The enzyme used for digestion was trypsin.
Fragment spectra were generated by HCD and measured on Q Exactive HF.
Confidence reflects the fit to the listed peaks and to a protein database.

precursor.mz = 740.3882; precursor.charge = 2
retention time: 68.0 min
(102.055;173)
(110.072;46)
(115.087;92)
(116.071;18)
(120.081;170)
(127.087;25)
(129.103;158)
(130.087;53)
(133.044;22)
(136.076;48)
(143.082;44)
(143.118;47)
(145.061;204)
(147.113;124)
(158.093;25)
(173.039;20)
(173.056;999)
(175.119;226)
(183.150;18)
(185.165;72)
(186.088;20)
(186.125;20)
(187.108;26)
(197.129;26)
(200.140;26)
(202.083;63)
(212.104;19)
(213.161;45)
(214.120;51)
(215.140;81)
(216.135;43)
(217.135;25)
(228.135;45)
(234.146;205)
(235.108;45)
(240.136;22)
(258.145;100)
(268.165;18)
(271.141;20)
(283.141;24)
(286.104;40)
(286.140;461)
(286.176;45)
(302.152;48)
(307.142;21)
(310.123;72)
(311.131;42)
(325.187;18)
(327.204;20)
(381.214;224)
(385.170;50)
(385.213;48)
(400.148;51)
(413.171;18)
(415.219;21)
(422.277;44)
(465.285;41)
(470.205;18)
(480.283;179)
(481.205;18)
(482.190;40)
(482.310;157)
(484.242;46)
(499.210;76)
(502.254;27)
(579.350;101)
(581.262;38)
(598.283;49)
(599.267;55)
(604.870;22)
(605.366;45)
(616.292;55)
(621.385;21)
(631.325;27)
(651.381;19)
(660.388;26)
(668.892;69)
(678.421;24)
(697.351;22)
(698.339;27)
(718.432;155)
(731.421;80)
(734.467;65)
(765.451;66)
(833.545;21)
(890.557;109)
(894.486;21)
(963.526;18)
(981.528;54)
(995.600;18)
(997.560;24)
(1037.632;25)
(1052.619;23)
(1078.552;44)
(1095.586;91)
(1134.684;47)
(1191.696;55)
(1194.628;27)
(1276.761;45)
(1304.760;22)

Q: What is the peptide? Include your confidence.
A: [+43.0058]-EIVNSESVVVFSK - 0.90

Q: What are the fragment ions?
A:
102.055 → Imm-E
120.081 → Imm-F
129.103 → y1-H2O+
130.087 → y1-NH3+
145.061 → a1+
147.113 → y1+
173.056 → b1+
185.165 → int IV-CO
186.125 → int VN-CO
187.108 → int SV
202.083 → int NS
213.161 → int IV
214.120 → int VN
216.135 → y2-H2O+
234.146 → y2+
235.108 → int FS
258.145 → a2+
268.165 → int SVV-H2O
286.140 → b2+
286.176 → int SVV
327.204 → int IVN
381.214 → y3+
385.213 → b3+
415.219 → int ESVV
480.283 → y4+
579.350 → y5+
678.421 → y6+
765.451 → y7+
894.486 → y8+
963.526 → y9-H2O+
981.528 → y9+
1078.552 → y10-NH3+
1194.628 → y11+

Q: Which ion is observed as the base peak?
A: The signal at m/z 173.056 corresponds to b1+, namely the first residue (E), charge 1+.

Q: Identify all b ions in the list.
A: b1, b2 and b3.